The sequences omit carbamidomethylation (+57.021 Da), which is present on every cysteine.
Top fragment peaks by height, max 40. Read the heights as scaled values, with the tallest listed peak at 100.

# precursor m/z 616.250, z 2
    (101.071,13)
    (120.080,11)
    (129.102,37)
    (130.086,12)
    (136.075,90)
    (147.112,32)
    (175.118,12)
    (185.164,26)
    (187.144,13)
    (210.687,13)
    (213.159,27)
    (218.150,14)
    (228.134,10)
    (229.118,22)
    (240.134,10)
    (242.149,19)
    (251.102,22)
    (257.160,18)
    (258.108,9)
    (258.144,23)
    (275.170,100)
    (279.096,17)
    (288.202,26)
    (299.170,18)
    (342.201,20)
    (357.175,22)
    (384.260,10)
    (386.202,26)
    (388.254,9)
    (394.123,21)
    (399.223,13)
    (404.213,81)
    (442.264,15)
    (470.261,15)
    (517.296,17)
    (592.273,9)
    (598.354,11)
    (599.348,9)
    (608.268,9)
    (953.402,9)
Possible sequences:
- YDDM[Oxidation]VDAMQK, 0.75
- YDDMVDAM[Oxidation]QK, 0.25
Localization is not certain.
Protein match: 14-3-3-like protein 2 (LOC116301142, A0A6P8IGQ7)
Fragment annotation, taking the likeliest candidate: 147.112 (y1 +K), 275.170 (y2 +Q), 592.273 (y5 +DAM), 953.402 (y8 +DM[Oxidation]V), 279.096 (b2 +YD), 394.123 (b3 +D), 129.102 (y1-H2O), 130.086 (y1-NH3), 257.160 (y2-H2O), 258.144 (y2-NH3), 251.102 (a2), 101.071 (Q immonium), 136.075 (Y immonium)

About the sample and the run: Material from Actinia fragacea was analysed. Sample details: material: nematocysts; extract: SDT buffer protein extract, trypsin digest. Digestion protease: trypsin. Which instrument? Q Exactive HF.